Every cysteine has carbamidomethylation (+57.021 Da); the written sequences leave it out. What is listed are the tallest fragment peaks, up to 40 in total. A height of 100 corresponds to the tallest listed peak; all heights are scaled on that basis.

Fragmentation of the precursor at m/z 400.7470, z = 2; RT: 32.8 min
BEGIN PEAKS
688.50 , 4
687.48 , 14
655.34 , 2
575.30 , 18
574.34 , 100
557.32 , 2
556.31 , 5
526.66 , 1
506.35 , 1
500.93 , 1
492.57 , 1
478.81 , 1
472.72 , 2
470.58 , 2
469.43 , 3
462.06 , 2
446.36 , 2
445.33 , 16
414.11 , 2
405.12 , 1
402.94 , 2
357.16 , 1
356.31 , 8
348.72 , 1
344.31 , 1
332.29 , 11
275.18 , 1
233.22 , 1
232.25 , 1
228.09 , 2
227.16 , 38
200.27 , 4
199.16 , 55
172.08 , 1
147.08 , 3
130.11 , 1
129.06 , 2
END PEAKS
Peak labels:
ion	m/z
y1-H2O	129.06
y1	147.08
a2	199.16
b2	227.16
y3	332.29
b3	356.31
b3 isotope	357.16
y4	445.33
y4 isotope	446.36
b4	469.43
y5-H2O	556.31
y5	574.34
y5 isotope	575.30
y6	687.48
y6 isotope	688.50
Proposed peptide: LLEIGQK (prob. 0.99)
Modifications: none; Molecular formula: C36H65N9O11; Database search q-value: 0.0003; Protein: Leucine zipper protein 2 (LUZP2, A0A8D0WZU1); Residues: 76-82; Order not fixed by the main ion series: G5-Q6

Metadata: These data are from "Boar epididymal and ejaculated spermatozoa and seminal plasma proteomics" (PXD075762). Sample organism: Sus scrofa domesticus. The study characterises the proteomes of boar epididymal spermatozoa, ejaculated spermatozoa and seminal plasma to identify seminal plasma proteins bound to ejaculated sperm. Pooled samples from several boars were separated by SDS-PAGE into 20 gel bands each, and each band was analysed by nanoLC-MS/MS, in technical triplicate for the sperm samples. Experimental condition: strain: Pietrain; material: epididymal spermatozoa; health: mature fertile; fraction: gel band 17; extract: SDS extraction, SDS-PAGE in-gel tryptic digest. Peptides were generated by digestion with trypsin. The instrument was LTQ Orbitrap Velos, and the fragmentation method was CID. Fragment m/z values are accurate only to about 0.5.